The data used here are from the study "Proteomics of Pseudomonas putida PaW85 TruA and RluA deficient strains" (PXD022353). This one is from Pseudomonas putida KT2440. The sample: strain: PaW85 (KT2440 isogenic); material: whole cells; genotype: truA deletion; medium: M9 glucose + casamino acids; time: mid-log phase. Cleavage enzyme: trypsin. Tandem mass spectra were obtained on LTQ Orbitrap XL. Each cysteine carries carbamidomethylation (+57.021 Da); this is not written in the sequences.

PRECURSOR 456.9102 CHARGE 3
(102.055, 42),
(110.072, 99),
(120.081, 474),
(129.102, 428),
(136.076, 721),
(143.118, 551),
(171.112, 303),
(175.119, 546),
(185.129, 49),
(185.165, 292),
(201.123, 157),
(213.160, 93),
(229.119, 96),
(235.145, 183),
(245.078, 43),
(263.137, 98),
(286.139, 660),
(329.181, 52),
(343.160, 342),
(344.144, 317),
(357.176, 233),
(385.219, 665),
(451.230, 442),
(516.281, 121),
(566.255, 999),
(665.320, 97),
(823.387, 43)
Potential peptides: {"YVLAVSAVDFER": "very strong"}
PTMs: none; Calculated mass: 1367.7085 Da; Precursor mass error: +0.2 ppm; Share of listed intensity explained: 69%; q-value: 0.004; Organism: Pseudomonas putida; Precursor neutral mass: 1367.709 Da; Residues whose order the peaks leave open: Y1-V2, L3-V5, S6-A7, F10-E11
Peak annotations: 566.26 is y4, 136.08 is Y immonium, 286.14 is internal AVD, 143.12 is internal AV-CO, 175.12 is y1, 120.08 is F immonium, 451.23 is y3, 171.11 is internal AV, 185.17 is internal VL-CO, 235.15 is a2, 263.14 is b2, 665.32 is y5, 213.16 is internal VL, 329.18 is internal AVSA, 185.13 is internal LA, 823.39 is y7, 102.06 is E immonium